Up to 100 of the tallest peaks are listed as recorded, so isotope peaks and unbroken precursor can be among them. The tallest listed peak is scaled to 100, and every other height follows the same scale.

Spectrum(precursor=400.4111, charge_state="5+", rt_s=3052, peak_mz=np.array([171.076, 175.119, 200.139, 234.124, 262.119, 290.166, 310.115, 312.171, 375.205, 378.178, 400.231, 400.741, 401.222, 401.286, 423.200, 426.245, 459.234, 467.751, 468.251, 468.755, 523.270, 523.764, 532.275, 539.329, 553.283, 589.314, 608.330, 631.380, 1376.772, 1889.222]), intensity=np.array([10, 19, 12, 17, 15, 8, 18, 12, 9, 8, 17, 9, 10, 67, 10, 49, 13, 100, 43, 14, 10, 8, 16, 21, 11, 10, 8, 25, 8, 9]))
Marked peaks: 467.751 -> y8++; 468.251 -> y8++ 13C; 175.119 -> y1; 310.115 -> b3; 532.275 -> y9++; 468.755 -> y8++ 13C2; 459.234 -> y8-NH3++; 312.171 -> y8+++; 553.283 -> y5; 589.314 -> b6-H2O; 523.270 -> y9-H2O++; 423.200 -> b4; 523.764 -> b10-H2O++
Best hit: GDHLLATNLEPQRPSHGR
Confidence: 0.90
Not ruled out: n/a
PTMs: none | Intensity explained: 48% | Bond coverage: 6 of 17 | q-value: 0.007 | Source protein: Sialoadhesin (Siglec1, Q62230)

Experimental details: This one is from Mus musculus. Proteins were subjected to digestion with trypsin. Peptides were fragmented with HCD and the spectra were recorded on Orbitrap Exploris 480.